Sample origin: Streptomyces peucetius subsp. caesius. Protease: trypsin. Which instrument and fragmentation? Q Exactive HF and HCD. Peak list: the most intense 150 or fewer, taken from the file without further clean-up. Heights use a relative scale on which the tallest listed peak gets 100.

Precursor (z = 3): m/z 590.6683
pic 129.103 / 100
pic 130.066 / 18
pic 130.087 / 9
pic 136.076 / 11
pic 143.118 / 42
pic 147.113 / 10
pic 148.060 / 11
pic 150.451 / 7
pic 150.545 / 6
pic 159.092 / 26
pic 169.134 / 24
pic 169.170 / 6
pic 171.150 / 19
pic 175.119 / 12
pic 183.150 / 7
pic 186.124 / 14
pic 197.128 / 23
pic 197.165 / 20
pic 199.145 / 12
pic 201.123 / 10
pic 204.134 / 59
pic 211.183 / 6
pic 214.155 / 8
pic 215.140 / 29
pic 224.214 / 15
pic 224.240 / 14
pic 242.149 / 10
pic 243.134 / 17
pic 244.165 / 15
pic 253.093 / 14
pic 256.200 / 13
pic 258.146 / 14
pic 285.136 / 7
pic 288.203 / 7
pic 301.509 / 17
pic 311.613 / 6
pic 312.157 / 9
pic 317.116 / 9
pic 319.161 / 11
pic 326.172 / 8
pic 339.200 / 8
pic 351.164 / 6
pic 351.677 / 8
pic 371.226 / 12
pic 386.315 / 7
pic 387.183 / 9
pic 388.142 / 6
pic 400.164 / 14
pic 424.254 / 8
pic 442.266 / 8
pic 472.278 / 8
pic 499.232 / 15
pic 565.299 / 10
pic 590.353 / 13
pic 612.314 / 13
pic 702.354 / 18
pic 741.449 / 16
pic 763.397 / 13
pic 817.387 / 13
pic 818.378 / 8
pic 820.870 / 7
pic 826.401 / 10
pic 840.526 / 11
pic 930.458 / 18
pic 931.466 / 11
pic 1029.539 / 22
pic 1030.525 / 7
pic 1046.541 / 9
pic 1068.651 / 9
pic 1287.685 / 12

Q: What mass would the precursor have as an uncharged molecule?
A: In daltons, 1768.983, from (m/z − 1.00728) × 3.

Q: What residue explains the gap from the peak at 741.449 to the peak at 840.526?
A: Peak-to-peak difference 99.077; matches valine (V), residue mass 99.068.

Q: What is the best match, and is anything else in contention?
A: KIEISGIVIDHFVDGK
Conf.: secure, 99%

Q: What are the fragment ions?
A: 129.10 (y1-H2O) | 130.09 (y1-NH3) | 147.11 (y1) | 186.12 (y2-H2O) | 204.13 (y2) | 258.15 (internal-ISG) | 319.16 (y3) | 351.68 (y6²⁺) | 371.23 (b3) | 400.16 (internal-DHF) | 499.23 (internal-DHFV) | 565.30 (y5) | 702.35 (y6) | 741.45 (b7) | 817.39 (y7) | 840.53 (b8) | 930.46 (y8) | 931.47 (y8 isotope) | 1029.54 (y9) | 1068.65 (b10)

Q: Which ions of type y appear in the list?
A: y1, y2, y3, y5, y6, y7, y8 and y9.